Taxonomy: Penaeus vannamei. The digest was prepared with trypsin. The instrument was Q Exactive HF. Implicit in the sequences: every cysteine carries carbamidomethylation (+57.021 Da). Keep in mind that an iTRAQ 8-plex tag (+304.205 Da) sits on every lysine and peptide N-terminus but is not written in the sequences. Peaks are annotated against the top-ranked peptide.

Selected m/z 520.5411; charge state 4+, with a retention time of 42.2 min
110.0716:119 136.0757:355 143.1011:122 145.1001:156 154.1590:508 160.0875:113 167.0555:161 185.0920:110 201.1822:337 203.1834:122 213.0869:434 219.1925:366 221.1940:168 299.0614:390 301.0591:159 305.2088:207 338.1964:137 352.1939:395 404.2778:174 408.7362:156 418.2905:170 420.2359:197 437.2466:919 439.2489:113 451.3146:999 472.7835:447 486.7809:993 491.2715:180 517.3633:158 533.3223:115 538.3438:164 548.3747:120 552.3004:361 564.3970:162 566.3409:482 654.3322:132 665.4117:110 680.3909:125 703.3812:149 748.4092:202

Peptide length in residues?
Number of residues: 14.

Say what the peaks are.
451.3146 [y1]; 566.3409 [y2]; 665.4117 [y3]; 439.2489 [y5++]; 703.3812 [b4]; 352.1939 [b4++]; 408.7362 [b5++]; 437.2466 [b6++]; 486.7809 [b7++]; 552.3004 [b8++]; 748.4092 [b12-H2O++]; 185.0920 [int(PD-CO)]; 213.0869 [int(PD)]; 110.0716 [immonium H]

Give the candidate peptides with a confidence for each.
GFGHIGVMVPDVDK, very high, 99%

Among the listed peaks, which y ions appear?
y1, y2, y3 and y5.